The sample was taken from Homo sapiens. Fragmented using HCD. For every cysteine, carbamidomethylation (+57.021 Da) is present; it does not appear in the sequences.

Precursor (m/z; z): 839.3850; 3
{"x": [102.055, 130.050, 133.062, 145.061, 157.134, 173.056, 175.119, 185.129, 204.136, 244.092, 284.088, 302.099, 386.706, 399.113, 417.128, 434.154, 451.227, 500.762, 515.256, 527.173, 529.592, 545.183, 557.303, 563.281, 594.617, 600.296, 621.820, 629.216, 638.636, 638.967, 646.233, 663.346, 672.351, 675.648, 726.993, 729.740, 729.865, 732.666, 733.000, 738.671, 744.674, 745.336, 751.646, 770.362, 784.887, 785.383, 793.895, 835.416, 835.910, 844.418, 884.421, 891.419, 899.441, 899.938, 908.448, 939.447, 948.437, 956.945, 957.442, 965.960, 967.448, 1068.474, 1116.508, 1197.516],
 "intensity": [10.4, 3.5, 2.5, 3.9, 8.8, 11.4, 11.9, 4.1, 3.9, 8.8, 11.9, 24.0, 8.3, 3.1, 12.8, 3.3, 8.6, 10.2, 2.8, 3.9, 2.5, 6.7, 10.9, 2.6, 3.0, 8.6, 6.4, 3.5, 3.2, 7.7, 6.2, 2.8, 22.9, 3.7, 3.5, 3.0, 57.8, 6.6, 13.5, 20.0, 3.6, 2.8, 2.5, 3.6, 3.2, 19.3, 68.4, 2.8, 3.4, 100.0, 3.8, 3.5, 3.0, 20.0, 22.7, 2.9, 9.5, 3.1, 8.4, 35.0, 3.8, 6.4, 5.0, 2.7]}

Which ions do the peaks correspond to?
102.055 immonium E
145.061 DG-CO internal
173.056 DG internal
175.119 y1
244.092 DQ internal
284.088 DGE-H2O internal
302.099 DGE internal
386.706 y7 2+
417.128 DGED internal
451.227 y8 2+
500.762 y9 2+
515.256 y5
557.303 y10 2+
621.820 y11 2+
663.346 y12-H2O 2+
672.351 y12 2+
729.865 y13 2+
744.674 y20 3+
784.887 y14-H2O 2+
785.383 y14-NH3 2+
793.895 y14 2+
835.416 y15-H2O 2+
835.910 y15-NH3 2+
844.418 y15 2+
884.421 y8-NH3
899.441 y16-H2O 2+
899.938 y16-NH3 2+
908.448 y16 2+
956.945 y17-H2O 2+
957.442 y17-NH3 2+
965.960 y17 2+
1116.508 y20 2+

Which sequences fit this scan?
QRDGEDQTQDTELVETRPAGDR (probable)